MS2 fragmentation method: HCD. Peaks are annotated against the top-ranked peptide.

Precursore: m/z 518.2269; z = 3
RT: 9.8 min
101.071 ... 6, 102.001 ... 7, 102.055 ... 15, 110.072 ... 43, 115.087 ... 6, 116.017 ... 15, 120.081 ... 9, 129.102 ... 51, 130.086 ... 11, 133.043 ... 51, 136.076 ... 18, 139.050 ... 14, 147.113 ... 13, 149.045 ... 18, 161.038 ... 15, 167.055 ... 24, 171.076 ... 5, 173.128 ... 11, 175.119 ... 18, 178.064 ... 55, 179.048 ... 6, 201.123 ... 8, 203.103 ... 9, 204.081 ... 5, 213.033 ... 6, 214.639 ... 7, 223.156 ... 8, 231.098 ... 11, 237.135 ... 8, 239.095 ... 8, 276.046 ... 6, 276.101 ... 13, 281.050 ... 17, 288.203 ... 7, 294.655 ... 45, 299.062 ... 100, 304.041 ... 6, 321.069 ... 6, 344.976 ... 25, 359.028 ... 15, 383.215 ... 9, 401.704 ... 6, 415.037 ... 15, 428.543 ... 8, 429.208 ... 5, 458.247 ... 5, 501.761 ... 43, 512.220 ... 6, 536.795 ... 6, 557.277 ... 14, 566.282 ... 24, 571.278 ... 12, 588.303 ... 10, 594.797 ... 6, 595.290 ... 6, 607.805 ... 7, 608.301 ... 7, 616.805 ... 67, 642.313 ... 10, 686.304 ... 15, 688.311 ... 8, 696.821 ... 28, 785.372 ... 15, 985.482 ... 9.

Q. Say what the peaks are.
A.
616.805: y10++
133.043: a1
294.655: y4++
501.761: y8++
696.821: y11++
566.282: y9++
161.038: y1-H2O
686.304: y5-NH3
785.372: y6-NH3
102.055: immonium E
557.277: y9-H2O++
276.101: y2
571.278: y4-NH3
588.303: y4
985.482: y8-NH3
688.311: y11-NH3++
608.301: y10-H2O++ M+1
607.805: y10-H2O++
179.048: y1
321.069: b2
401.704: y6++
512.220: prec-H2O+++
458.247: y7++

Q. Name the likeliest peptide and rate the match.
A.
- C[Carbamidomethyl]C[Carbamidomethyl]TESLVN[Deamidated]RRPC[Carbamidomethyl] (99%)

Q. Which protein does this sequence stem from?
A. Albumin (ALB, P02768), residues 500 to 511.

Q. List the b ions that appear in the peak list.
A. b2.

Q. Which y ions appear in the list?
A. y1, y2, y4, y6, y7, y8, y9, y10 and y11.